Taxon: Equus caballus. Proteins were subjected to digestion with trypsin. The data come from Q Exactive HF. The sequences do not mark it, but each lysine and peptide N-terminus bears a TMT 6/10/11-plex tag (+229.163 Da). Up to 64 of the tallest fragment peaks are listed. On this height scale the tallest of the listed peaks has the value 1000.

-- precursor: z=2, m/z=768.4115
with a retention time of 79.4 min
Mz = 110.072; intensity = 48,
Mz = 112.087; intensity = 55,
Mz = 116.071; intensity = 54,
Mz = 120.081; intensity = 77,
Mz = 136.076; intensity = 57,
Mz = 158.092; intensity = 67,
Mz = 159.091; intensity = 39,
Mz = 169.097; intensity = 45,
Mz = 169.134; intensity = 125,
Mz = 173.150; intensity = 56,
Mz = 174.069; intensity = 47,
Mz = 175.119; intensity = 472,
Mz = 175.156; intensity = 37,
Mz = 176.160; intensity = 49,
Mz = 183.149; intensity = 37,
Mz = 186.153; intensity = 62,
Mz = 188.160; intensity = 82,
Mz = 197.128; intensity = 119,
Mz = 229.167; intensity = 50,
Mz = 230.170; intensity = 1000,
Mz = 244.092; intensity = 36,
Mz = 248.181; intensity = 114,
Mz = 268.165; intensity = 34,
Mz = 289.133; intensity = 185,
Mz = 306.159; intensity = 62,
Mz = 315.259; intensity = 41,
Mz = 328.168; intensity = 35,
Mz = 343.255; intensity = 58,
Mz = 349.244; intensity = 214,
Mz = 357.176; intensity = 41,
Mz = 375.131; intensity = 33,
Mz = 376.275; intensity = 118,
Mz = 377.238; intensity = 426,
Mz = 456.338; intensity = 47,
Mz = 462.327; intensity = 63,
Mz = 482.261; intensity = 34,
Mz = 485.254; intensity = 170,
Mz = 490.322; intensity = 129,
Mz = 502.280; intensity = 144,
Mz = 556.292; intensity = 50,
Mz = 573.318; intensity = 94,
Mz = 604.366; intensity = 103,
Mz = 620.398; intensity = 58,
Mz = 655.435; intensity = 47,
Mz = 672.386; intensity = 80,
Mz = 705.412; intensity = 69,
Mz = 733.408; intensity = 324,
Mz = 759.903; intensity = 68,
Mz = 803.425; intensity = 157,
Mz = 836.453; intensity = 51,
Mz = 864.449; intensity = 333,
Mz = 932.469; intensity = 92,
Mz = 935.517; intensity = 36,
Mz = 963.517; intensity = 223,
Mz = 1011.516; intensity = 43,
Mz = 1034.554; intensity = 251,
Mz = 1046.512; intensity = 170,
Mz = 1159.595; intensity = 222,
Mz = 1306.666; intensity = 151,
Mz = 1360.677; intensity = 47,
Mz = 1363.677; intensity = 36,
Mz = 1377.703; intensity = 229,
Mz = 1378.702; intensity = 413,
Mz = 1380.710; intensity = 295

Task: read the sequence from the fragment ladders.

Neutral precursor mass: 1534.808 Da, from m/z 768.4115 at charge 2+.

Series: y; read from: C-terminus; start: water plus a proton (19.018):
y1 175.119: +156.101 = R
y2 306.159: +131.040 = M
y4 502.280: +196.121 = perhaps P + V (order unknown)
y5 573.318: +71.038 = A
y6 672.386: +99.068 = V
y7 803.425: +131.039 = M
y8 932.469: +129.044 = E
y9 1046.512: +114.043 = N
y10 1159.595: +113.083 = L/I
Difference between MH+ and the last y ion: 376.22 = F with the terminal +229.16

Stepping through the b ions from the N-terminus, beginning from a proton (1.007):
b1 377.238: +376.231 = F with the terminal +229.16
b2 490.322: +113.084 = L/I
b3 604.366: +114.044 = N
b4 733.408: +129.042 = E
b5 864.449: +131.041 = M
b6 963.517: +99.068 = V
b7 1034.554: +71.037 = A

These steps get as far as FLNEMVA<196.121>MR, leaving the gaps open. Read L as L or I.

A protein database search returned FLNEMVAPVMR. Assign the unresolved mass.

196.121: PV, 196.121 by calculation
The peptide's calculated mass is 1534.820 Da.

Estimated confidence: almost certain, 99%
Matched peaks:
| m/z | ion |
|---|---|
| 230.17 | cleaved tag |
| 175.12 | y1 |
| 377.24 | b1 |
| 864.45 | b5 |
| 733.41 | b4 |
| 1034.55 | b7 |
| 963.52 | b6 |
| 1159.60 | y10 |
| 349.24 | a1 |
| 289.13 | y2-NH3 |
| 1046.51 | y9 |
| 485.25 | y4-NH3 |
| 803.43 | y7 |
| 502.28 | y4 |
| 490.32 | b2 |
| 169.13 | PV-CO internal |
| 197.13 | PV internal |
| 604.37 | b3 |
| 573.32 | y5 |
| 932.47 | y8 |
| 672.39 | y6 |
| 120.08 | imm(F) |
| 705.41 | a4 |
| 759.90 | prec-NH3(2+) |
| 158.09 | y1-NH3 |
| 462.33 | a2 |
| 306.16 | y2 |
| 112.09 | imm(R-NH3) |
| 836.45 | a5 |
| 556.29 | y5-NH3 |
| 169.10 | AP internal |
| 357.18 | LNE internal |
| 935.52 | a6 |
| 244.09 | NE internal |
| 328.17 | PVM internal |
| 268.17 | VAP internal |
| 375.13 | NEM internal |